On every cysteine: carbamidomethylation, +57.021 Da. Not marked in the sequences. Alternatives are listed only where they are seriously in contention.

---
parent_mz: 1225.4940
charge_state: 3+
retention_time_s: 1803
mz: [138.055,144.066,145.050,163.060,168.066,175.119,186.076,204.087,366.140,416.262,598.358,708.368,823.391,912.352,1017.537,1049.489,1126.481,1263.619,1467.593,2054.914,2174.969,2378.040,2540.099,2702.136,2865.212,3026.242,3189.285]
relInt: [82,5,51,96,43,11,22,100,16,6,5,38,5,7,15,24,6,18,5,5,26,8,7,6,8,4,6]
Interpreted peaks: 175.119 = y1 +R, 416.262 = y3 +IQ, 708.368 = y5 +YE, 823.391 = y6 +D, 1049.489 = y8 +PE, 1263.619 = y10 +TI, 138.055 = ox HexNAc fragment, 144.066 = ox HexNAc fragment, 168.066 = ox HexNAc-2H2O, 186.076 = ox HexNAc-H2O, 204.087 = ox HexNAc, 366.140 = ox HexHexNAc, 2174.969 = Y1, 2378.040 = Y2, 2540.099 = Y3, 2702.136 = Y4
Peptide: YRCN(HexNAc2Hex8)DTIPEDYEIQR [0.90]
Modifications: an N-glycan of composition HexNAc2Hex8 on N4
Chemical formula: C147H232N26O80S
Calculated monoisotopic mass: 3673.4606 Da
Precursor error: -0.1 ppm
Share of listed intensity explained: 67%

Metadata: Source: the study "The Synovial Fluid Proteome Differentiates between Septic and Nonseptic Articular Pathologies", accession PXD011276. The sample is from Equus caballus. The sample: material: synovial fluid; health: osteoarthritis; extract: ProteoMiner low-abundance protein enrichment, on-bead tryptic digest. Proteins were digested with trypsin. The peptides were measured on Q Exactive.